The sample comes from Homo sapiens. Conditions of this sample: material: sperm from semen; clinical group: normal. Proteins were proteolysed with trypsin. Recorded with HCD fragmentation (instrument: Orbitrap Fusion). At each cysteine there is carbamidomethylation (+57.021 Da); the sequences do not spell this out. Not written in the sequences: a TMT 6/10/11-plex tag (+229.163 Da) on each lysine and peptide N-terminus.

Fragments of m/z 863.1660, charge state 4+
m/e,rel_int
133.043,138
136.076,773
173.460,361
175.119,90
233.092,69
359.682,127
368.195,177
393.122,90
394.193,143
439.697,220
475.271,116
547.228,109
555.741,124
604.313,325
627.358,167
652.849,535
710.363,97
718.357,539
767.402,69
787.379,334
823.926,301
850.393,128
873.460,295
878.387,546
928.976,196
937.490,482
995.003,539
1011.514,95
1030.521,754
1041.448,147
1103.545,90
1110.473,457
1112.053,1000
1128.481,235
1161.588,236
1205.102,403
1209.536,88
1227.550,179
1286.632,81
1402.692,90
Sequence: ASSENCYSVYADQVNIDYLMNRPQNLR
Estimated confidence: confident, 99%
Modified residues: only the fixed ones
Monoisotopic mass: 3448.6343 Da
Bonds covered: 16 of 26
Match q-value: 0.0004
Source protein: A-kinase anchor protein 4 (AKAP4, Q5JQC9)
Protein positions: 150-176
Protein's organism: Homo sapiens
Residues whose order the peaks leave open: A1-S3, N15-I16, Y18-R22, P23-L26
Matched peaks: 133.04 (imm(C(cam))); 136.08 (imm(Y)); 175.12 (y1); 475.27 (b3); 604.31 (b4); 627.36 (y5); 652.85 (y10^2); 710.36 (y11^2); 718.36 (b5); 823.93 (y13^2); 850.39 (a6); 873.46 (y14^2); 878.39 (b6); 928.98 (y15-17^2); 937.49 (y15^2); 995.00 (y16^2); 1011.51 (y8-17); 1030.52 (y17^2); 1041.45 (b7); 1103.55 (y18-17^2); 1110.47 (b8-18); 1112.05 (y18^2); 1128.48 (b8); 1161.59 (y19^2); 1205.10 (y20^2); 1209.54 (b9-18); 1227.55 (b9); 1286.63 (y21^2); 1402.69 (y11-17)